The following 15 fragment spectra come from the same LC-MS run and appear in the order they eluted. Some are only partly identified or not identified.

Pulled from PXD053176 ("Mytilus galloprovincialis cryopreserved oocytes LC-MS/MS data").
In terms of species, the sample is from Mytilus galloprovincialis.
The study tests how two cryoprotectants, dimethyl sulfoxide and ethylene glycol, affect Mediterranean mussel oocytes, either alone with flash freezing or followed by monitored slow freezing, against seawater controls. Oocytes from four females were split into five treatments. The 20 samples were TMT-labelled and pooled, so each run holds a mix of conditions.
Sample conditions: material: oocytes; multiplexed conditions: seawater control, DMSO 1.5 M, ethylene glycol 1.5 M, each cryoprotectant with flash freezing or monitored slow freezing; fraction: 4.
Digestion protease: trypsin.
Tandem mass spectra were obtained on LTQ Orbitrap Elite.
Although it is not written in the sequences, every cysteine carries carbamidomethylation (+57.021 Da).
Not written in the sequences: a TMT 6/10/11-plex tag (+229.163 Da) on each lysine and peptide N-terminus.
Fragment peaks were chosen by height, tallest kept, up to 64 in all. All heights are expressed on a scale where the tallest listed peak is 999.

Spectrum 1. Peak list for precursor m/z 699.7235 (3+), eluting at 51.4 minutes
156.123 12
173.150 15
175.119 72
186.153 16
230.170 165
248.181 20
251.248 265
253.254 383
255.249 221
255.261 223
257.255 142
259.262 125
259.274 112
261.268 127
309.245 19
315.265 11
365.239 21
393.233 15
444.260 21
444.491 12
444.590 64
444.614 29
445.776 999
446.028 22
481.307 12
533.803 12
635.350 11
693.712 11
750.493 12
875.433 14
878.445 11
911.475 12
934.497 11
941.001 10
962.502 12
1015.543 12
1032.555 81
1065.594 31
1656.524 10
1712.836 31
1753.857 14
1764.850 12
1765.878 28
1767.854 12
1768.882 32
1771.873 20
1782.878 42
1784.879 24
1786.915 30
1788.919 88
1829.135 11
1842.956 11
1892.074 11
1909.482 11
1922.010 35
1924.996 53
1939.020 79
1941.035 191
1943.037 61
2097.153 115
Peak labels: 175.119 y1, 230.170 tag ion, 365.239 a1, 393.233 b1, 693.712 parent-H2O+++, 750.493 b2, 1015.543 y6-NH3, 1032.555 y6, 1065.594 b5, 2097.153 parent
Interpretation: YKAEDEQQKDR
How sure: 0.90
Modifications: only the fixed ones
Formula: C82[13C]12H152N21[15N]3O29
Explained intensity: 12%
Backbone bonds with an ion: 4 of 10
Species: Mytilus galloprovincialis

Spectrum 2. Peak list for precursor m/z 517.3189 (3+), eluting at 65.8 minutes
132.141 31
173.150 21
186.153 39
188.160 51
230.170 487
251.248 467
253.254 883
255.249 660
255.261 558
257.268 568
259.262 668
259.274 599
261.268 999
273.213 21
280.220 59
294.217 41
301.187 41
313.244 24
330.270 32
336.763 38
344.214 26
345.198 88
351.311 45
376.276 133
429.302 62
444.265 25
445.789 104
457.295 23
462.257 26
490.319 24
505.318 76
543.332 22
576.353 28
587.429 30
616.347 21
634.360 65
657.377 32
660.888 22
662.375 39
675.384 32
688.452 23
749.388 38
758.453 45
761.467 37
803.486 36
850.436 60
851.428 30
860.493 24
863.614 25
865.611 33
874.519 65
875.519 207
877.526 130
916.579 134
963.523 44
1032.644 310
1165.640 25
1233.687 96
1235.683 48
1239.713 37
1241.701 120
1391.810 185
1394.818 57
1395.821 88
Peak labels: 230.170 tag ion, 294.217 b1++, 376.276 y1, 505.318 y2, 587.429 b1, 616.347 y3-H2O, 634.360 y3, 749.388 y4, 850.436 y5, 916.579 b4, 963.523 y6
Interpretation: KITDEEK
How sure: 0.45
Lower-ranked matches: KLTDEEK (0.45)

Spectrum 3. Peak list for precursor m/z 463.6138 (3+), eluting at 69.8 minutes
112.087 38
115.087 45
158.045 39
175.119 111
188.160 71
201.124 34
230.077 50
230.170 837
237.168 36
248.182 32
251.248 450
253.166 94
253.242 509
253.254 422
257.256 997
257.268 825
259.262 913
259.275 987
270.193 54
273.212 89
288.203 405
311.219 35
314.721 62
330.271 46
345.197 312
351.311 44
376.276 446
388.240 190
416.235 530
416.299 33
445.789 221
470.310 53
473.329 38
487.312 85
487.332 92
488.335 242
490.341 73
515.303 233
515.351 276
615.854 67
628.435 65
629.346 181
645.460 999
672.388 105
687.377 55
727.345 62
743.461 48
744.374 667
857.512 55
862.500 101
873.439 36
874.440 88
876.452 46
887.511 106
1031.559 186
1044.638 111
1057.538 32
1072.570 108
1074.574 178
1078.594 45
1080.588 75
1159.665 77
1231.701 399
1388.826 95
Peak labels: 112.087 immonium R-NH3, 230.170 tag ion, 314.721 y3-NH3++, 345.197 b1, 376.276 y1, 388.240 a2, 416.235 b2, 515.303 b3, 515.351 y2-NH3, 628.435 y3-NH3, 629.346 b4, 645.460 y3, 727.345 b5-NH3, 743.461 y4-NH3, 744.374 b5, 857.512 y5-NH3, 1044.638 y7, 1388.826 parent
Interpretation: DAVNDLRK
How sure: 0.99
Modifications: only the fixed ones
Formula: C54[13C]8H107N15[15N]2O18
Explained intensity: 37%
Backbone bonds with an ion: 6 of 7
Species: Mytilus galloprovincialis

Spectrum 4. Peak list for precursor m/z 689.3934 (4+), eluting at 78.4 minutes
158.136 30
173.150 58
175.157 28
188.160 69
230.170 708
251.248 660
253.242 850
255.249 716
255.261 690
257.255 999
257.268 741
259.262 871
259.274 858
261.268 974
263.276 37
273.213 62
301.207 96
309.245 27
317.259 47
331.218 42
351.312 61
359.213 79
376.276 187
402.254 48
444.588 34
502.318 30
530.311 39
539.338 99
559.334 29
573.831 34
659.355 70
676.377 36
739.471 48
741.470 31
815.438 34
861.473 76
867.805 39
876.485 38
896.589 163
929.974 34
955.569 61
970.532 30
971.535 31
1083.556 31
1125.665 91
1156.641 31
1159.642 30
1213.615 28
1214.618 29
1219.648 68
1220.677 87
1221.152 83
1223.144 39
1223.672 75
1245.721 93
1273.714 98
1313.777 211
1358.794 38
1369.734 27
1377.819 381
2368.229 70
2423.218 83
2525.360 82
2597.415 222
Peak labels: 230.170 tag ion, 273.213 a1, 301.207 b1, 376.276 y1, 402.254 b2, 502.318 a3, 530.311 b3, 539.338 y2, 659.355 b4, 815.438 b10++, 896.589 y3, 929.974 b12++, 1125.665 y5, 1223.672 y6-NH3, 1245.721 a7, 1273.714 b7
Interpretation: ATQEKEQIQDNDKYK
How sure: 0.90
Modifications: only the fixed ones
Formula: C109[13C]16H204N26[15N]4O38
Explained intensity: 16%
Backbone bonds with an ion: 9 of 14

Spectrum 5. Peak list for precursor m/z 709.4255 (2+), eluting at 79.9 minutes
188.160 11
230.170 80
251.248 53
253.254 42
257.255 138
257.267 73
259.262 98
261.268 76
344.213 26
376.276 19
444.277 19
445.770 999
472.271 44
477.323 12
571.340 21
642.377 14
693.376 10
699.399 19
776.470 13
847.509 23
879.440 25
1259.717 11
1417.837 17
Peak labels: 230.170 tag ion, 344.213 b1, 376.276 y1, 444.277 a2, 472.271 b2, 477.323 y2, 571.340 b3, 642.377 b4, 699.399 b5, 776.470 y5, 847.509 y6, 1417.837 parent
Interpretation: NQVAGIETK
How sure: 0.90
Modifications: only the fixed ones
Formula: C56[13C]8H110N14[15N]2O19
Explained intensity: 17%
Backbone bonds with an ion: 7 of 8
Species: Mytilus galloprovincialis

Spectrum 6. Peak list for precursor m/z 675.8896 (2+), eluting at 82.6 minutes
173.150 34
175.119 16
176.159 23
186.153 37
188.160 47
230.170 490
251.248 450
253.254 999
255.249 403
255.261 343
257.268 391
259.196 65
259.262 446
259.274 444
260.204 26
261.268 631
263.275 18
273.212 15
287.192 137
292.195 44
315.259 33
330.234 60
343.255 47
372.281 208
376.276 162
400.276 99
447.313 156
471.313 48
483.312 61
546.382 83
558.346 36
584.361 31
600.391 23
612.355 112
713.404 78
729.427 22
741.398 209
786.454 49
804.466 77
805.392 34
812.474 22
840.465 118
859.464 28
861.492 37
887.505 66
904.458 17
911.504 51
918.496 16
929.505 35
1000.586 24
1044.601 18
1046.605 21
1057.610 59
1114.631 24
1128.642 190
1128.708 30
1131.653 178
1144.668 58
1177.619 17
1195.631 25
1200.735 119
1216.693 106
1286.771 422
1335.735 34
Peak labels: 230.170 tag ion, 259.196 a1, 287.192 b1, 372.281 a2, 376.276 y1, 400.276 b2, 447.313 y2, 483.312 b3-CH4SO, 546.382 y3, 612.355 b4-CH4SO, 741.398 b5-CH4SO, 786.454 y5-H2O, 804.466 y5, 805.392 b5, 840.465 b6-CH4SO, 887.505 y6-CH4SO, 904.458 b6, 911.504 b7-CH4SO, 1000.586 y7-CH4SO
Interpretation: GLM(ox)EEVAK
How sure: 0.90
Modifications: oxidation on M3
Formula: C53[13C]8H105N11[15N]2O18S
Explained intensity: 26%
Backbone bonds with an ion: 6 of 7
Species: Mytilus galloprovincialis

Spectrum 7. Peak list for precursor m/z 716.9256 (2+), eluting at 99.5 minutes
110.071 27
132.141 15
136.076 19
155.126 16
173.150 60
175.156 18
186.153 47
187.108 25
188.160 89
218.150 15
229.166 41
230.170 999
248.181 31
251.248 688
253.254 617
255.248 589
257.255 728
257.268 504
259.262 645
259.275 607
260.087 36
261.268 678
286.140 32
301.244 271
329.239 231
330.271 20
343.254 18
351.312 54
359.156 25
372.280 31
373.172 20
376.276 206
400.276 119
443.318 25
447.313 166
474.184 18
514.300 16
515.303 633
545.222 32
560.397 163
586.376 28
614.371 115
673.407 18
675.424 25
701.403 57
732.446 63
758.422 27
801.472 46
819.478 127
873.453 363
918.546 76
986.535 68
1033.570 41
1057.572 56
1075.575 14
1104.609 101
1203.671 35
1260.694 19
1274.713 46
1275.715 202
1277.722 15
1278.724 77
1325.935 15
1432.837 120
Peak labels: 230.170 tag ion, 260.087 internal SGD, 286.140 internal ADV, 301.244 a1, 329.239 b1, 359.156 internal DVSG, 372.280 a2, 373.172 internal ADVS, 376.276 y1, 400.276 b2, 447.313 y2, 515.303 b3, 560.397 y3, 586.376 a4, 614.371 b4, 673.407 a5, 675.424 y4, 701.403 b5, 732.446 y5, 758.422 b6, 801.472 y6-H2O, 819.478 y6, 873.453 b7, 918.546 y7, 986.535 b8, 1033.570 y8, 1057.572 b9, 1104.609 y9, 1432.837 parent
Interpretation: VADVSGDIAK
How sure: 0.99
Modifications: only the fixed ones
Formula: C57[13C]8H111N13[15N]2O20
Explained intensity: 41%
Backbone bonds with an ion: 9 of 9
Species: Mytilus galloprovincialis

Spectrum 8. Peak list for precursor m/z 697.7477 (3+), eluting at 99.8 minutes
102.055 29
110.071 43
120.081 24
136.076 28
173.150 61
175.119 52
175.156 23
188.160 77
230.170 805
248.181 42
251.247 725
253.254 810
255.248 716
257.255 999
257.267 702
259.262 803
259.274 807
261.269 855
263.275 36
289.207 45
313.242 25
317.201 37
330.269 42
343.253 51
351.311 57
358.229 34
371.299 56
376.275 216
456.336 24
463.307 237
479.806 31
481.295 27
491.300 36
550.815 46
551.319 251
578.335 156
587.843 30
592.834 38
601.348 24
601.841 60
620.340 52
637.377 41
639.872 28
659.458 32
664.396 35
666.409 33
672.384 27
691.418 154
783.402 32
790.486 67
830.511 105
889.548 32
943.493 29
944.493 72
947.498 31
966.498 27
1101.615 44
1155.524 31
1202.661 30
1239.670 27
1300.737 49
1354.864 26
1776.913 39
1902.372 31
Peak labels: 230.170 tag ion, 358.229 b1, 376.275 y1, 463.307 y2, 551.319 b6++, 578.335 y3, 592.834 b7-H2O++, 601.841 b7++, 691.418 y4, 790.486 y5, 830.511 b3, 889.548 y6
Interpretation: QKDGVDTVVLDSK
How sure: 0.90
Modifications: only the fixed ones
Formula: C83[13C]12H162N19[15N]3O29
Explained intensity: 21%
Backbone bonds with an ion: 9 of 12
Species: Mytilus galloprovincialis

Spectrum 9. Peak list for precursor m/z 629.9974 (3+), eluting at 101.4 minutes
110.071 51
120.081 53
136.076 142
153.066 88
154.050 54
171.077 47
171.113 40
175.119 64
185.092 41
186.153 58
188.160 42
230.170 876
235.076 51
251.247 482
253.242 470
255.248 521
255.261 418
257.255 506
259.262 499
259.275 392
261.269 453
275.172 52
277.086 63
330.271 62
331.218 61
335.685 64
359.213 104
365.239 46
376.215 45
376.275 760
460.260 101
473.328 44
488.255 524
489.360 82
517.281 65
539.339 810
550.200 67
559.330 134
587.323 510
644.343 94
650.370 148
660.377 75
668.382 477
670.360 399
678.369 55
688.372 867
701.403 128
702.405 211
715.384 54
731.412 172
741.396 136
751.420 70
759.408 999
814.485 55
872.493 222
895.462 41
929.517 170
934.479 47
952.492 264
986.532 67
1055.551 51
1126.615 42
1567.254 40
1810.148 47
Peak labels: 136.076 immonium Y, 171.113 internal LG, 230.170 tag ion, 235.076 internal SM(ox), 277.086 internal M(ox)E, 331.218 a1, 359.213 b1, 376.275 y1, 460.260 a2, 488.255 b2, 539.339 y2, 559.330 a3, 587.323 b3, 650.370 y3-H2O, 660.377 a4, 668.382 y3, 670.360 b4-H2O, 688.372 b4, 731.412 a5, 741.396 b5-H2O, 751.420 y4-CH4SO, 759.408 b5, 872.493 b6, 929.517 b7, 952.492 y7-CH4SO, 986.532 b8, 1055.551 b9-H2O
Interpretation: EEVTALGGSM(ox)EYK
How sure: 0.99
Modifications: oxidation on M10
Formula: C76[13C]8H136N16[15N]2O28S
Explained intensity: 60%
Backbone bonds with an ion: 11 of 12

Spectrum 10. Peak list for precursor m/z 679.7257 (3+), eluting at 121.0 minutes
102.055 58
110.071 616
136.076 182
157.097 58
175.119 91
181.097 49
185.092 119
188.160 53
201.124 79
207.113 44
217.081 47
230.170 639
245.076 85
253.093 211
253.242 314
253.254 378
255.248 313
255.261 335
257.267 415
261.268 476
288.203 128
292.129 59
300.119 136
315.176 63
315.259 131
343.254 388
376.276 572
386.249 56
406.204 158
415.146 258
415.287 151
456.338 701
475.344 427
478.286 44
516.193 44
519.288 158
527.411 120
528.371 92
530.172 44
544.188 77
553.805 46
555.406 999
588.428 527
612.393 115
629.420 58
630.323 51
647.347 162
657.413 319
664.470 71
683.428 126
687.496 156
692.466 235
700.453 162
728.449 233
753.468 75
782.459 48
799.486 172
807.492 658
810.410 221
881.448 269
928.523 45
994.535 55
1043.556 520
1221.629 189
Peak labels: 102.055 immonium E, 110.071 immonium H, 157.097 internal PS-CO, 185.092 internal PS, 217.081 internal DE-CO, 230.170 tag ion, 245.076 internal DE, 253.093 internal HD, 300.119 internal DPS, 315.259 a1, 343.254 b1, 376.276 y1, 415.146 internal DPSD, 456.338 b2, 475.344 y2, 527.411 a3, 544.188 internal PSDDE, 553.805 b8++, 555.406 b3, 588.428 y3, 664.470 a4, 687.496 y4, 692.466 b4, 807.492 b5, 1221.629 b9
Interpretation: ILVHDPSDDEVLVK
How sure: 0.99
Modifications: only the fixed ones
Formula: C86[13C]8H155N19[15N]2O28
Explained intensity: 54%
Backbone bonds with an ion: 11 of 13
Species: Mytilus galloprovincialis

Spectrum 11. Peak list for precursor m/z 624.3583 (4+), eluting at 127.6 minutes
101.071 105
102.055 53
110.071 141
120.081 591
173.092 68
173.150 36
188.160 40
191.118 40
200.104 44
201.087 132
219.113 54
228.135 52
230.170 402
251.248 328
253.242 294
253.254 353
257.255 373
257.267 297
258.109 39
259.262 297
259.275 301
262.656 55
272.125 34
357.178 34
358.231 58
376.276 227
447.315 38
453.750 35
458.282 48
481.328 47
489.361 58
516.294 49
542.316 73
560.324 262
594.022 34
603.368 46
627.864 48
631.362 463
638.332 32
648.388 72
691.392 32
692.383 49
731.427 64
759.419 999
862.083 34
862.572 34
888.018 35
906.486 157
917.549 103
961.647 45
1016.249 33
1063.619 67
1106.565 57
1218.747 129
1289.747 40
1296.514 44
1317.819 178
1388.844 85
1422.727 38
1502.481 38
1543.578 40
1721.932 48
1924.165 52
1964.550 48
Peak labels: 101.071 immonium Q, 102.055 immonium E, 120.081 immonium F, 173.092 internal TA, 191.118 internal FA-CO, 200.104 internal AQ, 201.087 internal AE, 219.113 internal FA, 228.135 internal VQ, 230.170 tag ion, 258.109 internal QE, 272.125 internal AEA, 357.178 internal VQE, 358.231 b1, 376.276 y1, 481.328 y4++, 542.316 b3-H2O, 560.324 b3, 603.368 a4, 631.362 b4, 731.427 a5, 759.419 b5, 862.572 y3, 906.486 b6, 961.647 y4, 1106.565 b8, 1218.747 y6, 1317.819 y7, 1388.844 y8
Interpretation: QTTAQFAEAVQEVEKK
How sure: 0.99
Modifications: only the fixed ones
Formula: C102[13C]12H187N24[15N]3O34
Explained intensity: 56%
Backbone bonds with an ion: 11 of 15
Species: Mytilus galloprovincialis

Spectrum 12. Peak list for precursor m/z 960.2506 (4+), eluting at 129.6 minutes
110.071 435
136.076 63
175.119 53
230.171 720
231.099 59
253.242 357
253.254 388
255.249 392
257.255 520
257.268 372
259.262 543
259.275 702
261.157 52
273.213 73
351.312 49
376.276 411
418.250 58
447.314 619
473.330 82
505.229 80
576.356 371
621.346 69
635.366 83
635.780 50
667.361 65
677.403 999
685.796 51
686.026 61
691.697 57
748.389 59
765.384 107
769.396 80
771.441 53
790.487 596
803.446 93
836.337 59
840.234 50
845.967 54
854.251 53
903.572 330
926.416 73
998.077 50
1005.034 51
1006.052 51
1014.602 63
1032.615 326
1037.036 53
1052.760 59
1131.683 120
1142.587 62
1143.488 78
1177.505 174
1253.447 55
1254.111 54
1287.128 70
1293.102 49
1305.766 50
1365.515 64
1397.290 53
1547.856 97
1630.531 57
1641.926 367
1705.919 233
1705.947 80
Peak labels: 110.071 immonium H, 230.171 tag ion, 231.099 internal TE, 376.276 y1, 418.250 b2, 447.314 y2, 576.356 y3, 667.361 b9++, 677.403 y4, 691.697 b16+++, 790.487 y5, 903.572 y6, 1014.602 y7-H2O, 1032.615 y7, 1037.036 b16++, 1131.683 y8, 1254.111 b20++, 1547.856 b11, 1641.926 b13-CH4SO, 1705.919 b13
Interpretation: STAGGKPM(ox)EITGTHTEMTSDEAVELITEAK
How sure: 0.90
Modifications: oxidation on M8
Formula: C154[13C]12H276N37[15N]3O58S2
Explained intensity: 51%
Backbone bonds with an ion: 14 of 29
Species: Mytilus galloprovincialis

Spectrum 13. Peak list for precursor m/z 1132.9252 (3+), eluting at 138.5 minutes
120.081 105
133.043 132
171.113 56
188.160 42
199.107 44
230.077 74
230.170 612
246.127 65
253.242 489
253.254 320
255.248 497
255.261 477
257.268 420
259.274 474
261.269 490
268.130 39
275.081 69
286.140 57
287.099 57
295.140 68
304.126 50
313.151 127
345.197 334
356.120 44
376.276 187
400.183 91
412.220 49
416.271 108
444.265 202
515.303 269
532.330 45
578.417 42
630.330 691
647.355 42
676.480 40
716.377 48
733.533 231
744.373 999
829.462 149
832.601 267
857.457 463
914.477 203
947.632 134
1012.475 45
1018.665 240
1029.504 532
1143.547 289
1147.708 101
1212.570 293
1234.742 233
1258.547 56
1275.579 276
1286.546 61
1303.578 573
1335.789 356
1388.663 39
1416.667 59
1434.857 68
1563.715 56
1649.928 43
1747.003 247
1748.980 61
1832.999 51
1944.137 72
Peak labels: 120.081 immonium F, 133.043 immonium C(cam), 171.113 internal VA, 199.107 internal PT, 230.077 internal DN, 230.170 tag ion, 275.081 internal NC, 286.140 internal VAD, 287.099 internal GDN, 295.140 internal PTN-H2O, 313.151 internal PTN, 345.197 b1, 376.276 y1, 400.183 internal VADN, 412.220 internal PTNV, 416.271 a2, 444.265 b2, 515.303 b3, 630.330 b4, 716.377 a5, 733.533 y2, 744.373 b5, 829.462 a6, 832.601 y3, 857.457 b6, 914.477 b7, 947.632 y4, 1012.475 b8-NH3, 1018.665 y5, 1029.504 b8, 1143.547 b9, 1147.708 y6, 1234.742 y7, 1275.579 a10, 1286.546 b10-NH3, 1303.578 b10, 1335.789 y8, 1388.663 a11, 1416.667 b11, 1434.857 y9, 1747.003 y12
Interpretation: DVADNLGDNCIFSPTNVTSEADVKK
How sure: 0.99
Modifications: only the fixed ones
Formula: C137[13C]12H241N34[15N]3O50S
Explained intensity: 68%
Backbone bonds with an ion: 21 of 24

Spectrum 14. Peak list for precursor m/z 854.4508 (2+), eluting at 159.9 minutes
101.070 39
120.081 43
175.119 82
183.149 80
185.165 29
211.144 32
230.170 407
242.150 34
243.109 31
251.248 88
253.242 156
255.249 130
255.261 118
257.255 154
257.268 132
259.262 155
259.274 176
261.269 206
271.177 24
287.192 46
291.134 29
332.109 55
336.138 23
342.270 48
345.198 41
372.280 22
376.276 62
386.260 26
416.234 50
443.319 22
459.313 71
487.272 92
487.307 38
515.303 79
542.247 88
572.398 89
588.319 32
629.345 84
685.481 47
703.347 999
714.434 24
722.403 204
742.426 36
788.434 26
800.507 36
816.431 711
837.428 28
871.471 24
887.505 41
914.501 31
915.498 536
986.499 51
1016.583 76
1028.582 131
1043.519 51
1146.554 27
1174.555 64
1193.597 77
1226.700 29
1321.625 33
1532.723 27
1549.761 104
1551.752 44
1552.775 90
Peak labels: 120.081 immonium F, 175.119 y1, 230.170 tag ion, 271.177 y2-NH3, 287.192 b1, 372.280 a2, 487.307 a3, 515.303 b3, 629.345 b4, 714.434 a5, 722.403 y6, 742.426 b5, 837.428 y7, 871.471 b6, 986.499 b7, 1043.519 b8, 1174.555 b9, 1193.597 y10, 1321.625 b10
Interpretation: GLDNIEDGMFVLR
How sure: 0.90
Modifications: only the fixed ones
Formula: C72[13C]4H123N18[15N]O23S
Explained intensity: 21%
Backbone bonds with an ion: 10 of 12
Species: Mytilus galloprovincialis

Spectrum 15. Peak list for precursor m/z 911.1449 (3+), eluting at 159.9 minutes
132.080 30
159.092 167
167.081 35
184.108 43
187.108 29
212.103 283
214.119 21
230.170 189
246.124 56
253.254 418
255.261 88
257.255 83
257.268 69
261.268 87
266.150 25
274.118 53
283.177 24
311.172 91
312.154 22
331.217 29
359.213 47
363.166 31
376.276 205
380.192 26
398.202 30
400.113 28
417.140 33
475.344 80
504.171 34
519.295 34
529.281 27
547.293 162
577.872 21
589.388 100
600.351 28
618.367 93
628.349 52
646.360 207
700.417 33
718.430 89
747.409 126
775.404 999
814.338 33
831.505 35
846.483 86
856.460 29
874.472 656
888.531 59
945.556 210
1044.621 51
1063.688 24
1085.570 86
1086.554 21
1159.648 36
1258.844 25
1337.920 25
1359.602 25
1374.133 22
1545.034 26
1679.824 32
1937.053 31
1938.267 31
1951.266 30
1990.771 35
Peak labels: 159.092 immonium W, 184.108 internal PN-CO, 187.108 internal SV, 212.103 internal PN, 214.119 internal NV, 230.170 tag ion, 246.124 internal SW-CO, 274.118 internal SW, 311.172 internal VPN, 331.217 a1, 359.213 b1, 376.276 y1, 398.202 internal PNVS, 417.140 internal WDD, 475.344 y2, 504.171 internal SWDD, 519.295 a3, 529.281 b3-H2O, 547.293 b3, 589.388 y3, 618.367 a4, 628.349 b4-H2O, 646.360 b4, 700.417 y4-H2O, 718.430 y4, 747.409 a5, 775.404 b5, 831.505 y5, 856.460 b6-H2O, 874.472 b6, 888.531 y6, 945.556 y7, 1044.621 y8, 1085.570 b8, 1159.648 y9
Interpretation: ETSVEVPNVSWDDVGGLENVK
How sure: 0.99
Modifications: only the fixed ones
Formula: C114[13C]8H193N27[15N]2O41
Explained intensity: 75%
Backbone bonds with an ion: 15 of 20
Species: Mytilus galloprovincialis